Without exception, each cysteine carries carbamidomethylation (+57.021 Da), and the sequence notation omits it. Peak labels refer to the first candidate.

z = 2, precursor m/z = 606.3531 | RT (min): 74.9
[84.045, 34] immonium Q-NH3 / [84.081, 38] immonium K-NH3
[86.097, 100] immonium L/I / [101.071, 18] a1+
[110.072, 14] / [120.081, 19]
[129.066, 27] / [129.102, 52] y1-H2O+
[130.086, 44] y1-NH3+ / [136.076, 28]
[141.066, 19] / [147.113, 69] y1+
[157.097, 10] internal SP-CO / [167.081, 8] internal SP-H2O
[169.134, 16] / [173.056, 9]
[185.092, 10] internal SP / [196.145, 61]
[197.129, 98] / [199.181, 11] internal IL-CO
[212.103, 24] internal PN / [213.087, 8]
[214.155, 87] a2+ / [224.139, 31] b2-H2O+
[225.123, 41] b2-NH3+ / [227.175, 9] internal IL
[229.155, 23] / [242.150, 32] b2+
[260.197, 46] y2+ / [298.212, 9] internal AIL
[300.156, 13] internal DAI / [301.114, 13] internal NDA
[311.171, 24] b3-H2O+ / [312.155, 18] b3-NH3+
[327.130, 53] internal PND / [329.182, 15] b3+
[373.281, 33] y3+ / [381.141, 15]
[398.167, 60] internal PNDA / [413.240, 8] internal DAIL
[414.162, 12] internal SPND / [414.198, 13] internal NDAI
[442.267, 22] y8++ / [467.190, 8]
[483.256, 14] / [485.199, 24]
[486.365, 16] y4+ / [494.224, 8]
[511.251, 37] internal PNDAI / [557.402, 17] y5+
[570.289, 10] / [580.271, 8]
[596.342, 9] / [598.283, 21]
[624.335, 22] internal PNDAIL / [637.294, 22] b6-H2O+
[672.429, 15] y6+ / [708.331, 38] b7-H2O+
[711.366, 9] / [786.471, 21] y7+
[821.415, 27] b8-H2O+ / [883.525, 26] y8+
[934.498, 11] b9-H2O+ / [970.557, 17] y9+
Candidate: QLSPNDAILLK (confidence 0.99)
Molecular formula: C54H94N14O17 | Precursor mass error: -0.4 ppm | Matched intensity: 73% | Bonds covered: 9 of 10 | Source protein: DUF4393 domain-containing protein (CNH36_01565, A0A0U1MZJ5) | Residues: 123-133 | Precursor neutral mass: 1210.692 Da | Stretches of unproven order: Q1-L2

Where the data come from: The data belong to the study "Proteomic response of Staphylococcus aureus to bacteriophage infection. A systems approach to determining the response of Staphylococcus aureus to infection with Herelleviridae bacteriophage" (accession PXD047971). The sample derives from Staphylococcus aureus. Recorded for this sample: strain: SA191REV (sequence type 239); material: cells; medium: LB. The digesting enzyme was trypsin. Instrument for these spectra: Q Exactive HF.